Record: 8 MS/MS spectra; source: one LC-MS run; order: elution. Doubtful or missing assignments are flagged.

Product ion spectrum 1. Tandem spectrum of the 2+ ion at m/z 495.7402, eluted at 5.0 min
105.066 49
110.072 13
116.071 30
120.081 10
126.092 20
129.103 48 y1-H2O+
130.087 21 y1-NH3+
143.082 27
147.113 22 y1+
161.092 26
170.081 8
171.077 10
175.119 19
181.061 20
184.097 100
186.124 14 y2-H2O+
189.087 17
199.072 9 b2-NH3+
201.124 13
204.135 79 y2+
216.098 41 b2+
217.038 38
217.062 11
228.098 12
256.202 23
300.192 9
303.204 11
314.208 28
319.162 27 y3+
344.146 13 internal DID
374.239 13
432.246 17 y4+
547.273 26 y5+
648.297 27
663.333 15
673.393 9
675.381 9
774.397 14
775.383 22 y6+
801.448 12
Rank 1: SQK[Succinyl]DIDGK (confidence 0.99)
Mass error: -0.7 ppm
Share of listed intensity explained: 36%
Observed mass: 989.466 Da

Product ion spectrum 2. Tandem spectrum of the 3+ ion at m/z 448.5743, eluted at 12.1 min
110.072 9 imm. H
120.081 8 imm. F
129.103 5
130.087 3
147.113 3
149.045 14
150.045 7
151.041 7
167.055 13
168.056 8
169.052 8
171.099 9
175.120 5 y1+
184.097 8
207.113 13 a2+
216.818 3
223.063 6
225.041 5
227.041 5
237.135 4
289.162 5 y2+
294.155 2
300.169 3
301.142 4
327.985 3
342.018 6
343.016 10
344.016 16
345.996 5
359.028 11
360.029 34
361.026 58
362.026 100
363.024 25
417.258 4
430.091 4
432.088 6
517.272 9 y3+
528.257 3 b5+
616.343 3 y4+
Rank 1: SFVHGVTVK[Succinyl]NR (confidence 0.90)
Mass error: +1.3 ppm
Share of listed intensity explained: 12%
Observed mass: 1342.701 Da

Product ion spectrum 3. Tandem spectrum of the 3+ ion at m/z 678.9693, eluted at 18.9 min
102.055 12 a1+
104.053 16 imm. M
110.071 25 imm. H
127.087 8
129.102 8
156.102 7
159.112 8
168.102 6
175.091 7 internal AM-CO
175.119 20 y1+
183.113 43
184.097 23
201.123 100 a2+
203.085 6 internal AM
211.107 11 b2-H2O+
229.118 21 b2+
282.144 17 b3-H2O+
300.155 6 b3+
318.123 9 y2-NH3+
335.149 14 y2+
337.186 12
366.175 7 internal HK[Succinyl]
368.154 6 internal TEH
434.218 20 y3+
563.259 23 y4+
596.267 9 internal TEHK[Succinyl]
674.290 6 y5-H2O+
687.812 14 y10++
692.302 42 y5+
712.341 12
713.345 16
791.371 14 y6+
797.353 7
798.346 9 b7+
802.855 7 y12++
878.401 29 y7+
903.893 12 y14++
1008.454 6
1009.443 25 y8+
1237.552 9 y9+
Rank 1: EVAMTEHK[Succinyl]MSVEEVC[Carbamidomethyl]R (confidence 0.99)
Mass error: +0.2 ppm
Share of listed intensity explained: 76%
Observed mass: 2033.886 Da

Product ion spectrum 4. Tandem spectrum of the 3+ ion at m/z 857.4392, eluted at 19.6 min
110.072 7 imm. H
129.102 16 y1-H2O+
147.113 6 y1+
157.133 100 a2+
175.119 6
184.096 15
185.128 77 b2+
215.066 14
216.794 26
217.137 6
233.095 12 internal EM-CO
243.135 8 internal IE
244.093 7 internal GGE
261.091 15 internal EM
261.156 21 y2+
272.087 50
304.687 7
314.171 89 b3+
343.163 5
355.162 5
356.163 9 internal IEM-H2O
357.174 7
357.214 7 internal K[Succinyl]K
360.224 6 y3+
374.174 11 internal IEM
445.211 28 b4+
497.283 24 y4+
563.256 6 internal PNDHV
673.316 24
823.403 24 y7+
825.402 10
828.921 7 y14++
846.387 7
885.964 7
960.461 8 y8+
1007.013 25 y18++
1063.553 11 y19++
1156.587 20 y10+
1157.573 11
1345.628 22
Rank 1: AIEMLGGELGSK[Succinyl]KPVHPNDHVNK (confidence 0.50); alternatively AIEMLGGELGSKK[Succinyl]PVHPNDHVNK (confidence 0.45)
Observed mass: 2569.296 Da

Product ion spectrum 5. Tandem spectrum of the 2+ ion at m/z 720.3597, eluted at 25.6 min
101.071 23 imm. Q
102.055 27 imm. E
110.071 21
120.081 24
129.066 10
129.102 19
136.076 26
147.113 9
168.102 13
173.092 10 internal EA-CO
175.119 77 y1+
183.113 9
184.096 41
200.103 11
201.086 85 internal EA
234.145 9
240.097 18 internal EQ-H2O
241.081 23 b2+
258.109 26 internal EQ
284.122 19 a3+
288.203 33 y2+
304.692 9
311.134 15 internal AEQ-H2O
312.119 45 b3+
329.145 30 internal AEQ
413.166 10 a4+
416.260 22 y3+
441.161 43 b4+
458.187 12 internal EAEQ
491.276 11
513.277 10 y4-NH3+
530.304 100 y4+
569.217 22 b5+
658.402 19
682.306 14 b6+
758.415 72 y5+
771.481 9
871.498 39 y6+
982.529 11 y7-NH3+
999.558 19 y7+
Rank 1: [Gln->pyro-Glu]-QEAEQLK[Succinyl]NQIR (confidence 0.99)
Mass error: -0.3 ppm
Share of listed intensity explained: 77%
Observed mass: 1438.705 Da

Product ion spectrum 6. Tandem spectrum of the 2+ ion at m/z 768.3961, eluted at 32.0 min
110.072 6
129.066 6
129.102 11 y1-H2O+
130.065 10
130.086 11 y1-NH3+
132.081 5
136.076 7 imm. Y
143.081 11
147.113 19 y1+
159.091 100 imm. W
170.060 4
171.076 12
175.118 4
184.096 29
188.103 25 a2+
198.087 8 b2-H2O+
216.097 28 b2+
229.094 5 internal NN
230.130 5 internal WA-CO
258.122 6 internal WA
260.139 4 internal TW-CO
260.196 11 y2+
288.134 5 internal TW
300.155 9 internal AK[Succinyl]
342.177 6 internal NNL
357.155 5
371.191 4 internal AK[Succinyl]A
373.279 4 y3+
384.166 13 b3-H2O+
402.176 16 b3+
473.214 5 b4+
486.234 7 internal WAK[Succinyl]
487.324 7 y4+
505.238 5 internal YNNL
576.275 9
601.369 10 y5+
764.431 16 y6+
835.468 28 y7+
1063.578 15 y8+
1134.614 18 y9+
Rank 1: NTWAK[Succinyl]AYNNLIK (confidence 0.99)
Mass error: -0.2 ppm
Share of listed intensity explained: 80%
Observed mass: 1534.778 Da

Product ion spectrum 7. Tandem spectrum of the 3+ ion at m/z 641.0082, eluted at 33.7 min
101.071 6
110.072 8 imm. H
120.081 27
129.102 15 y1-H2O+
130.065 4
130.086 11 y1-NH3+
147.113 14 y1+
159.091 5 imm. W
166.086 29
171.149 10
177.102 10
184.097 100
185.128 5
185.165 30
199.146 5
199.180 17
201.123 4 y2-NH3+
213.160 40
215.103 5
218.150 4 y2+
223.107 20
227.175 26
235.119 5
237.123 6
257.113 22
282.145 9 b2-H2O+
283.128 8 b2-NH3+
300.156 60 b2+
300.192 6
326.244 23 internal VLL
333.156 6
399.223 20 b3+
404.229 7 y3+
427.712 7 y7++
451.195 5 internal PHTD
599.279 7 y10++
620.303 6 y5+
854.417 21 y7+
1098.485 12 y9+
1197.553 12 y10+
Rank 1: AK[Succinyl]VLLVVDEPHTDWAK (confidence 0.99)
Mass error: +1.8 ppm
Share of listed intensity explained: 41%
Observed mass: 1920.003 Da

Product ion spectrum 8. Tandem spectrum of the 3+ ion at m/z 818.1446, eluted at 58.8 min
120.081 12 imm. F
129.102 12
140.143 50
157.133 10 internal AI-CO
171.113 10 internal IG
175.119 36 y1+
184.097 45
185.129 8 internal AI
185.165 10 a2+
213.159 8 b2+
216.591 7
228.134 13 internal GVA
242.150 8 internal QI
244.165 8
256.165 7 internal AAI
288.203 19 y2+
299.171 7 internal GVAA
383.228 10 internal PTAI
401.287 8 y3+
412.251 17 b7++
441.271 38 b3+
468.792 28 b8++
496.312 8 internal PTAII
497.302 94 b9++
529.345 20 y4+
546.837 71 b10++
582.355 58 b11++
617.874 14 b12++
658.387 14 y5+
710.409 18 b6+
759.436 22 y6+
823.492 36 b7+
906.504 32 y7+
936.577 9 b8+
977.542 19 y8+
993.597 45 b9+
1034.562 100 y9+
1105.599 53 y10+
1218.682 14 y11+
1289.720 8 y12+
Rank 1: LVK[Succinyl]PTAIIGVAAIAGAFTEQILR (confidence 0.99)
Mass error: +0.8 ppm
Share of listed intensity explained: 88%
Observed mass: 2451.412 Da

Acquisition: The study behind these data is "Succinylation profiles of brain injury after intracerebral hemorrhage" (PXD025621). Sample from Mus musculus. Experimental condition: strain: C57BL/6; material: brain tissue; treatment: sham (saline injection); time: 3 days after surgery; extract: succinyllysine-enriched peptides. Proteins were cut into peptides with trypsin. Instrument: Q Exactive HF, HCD.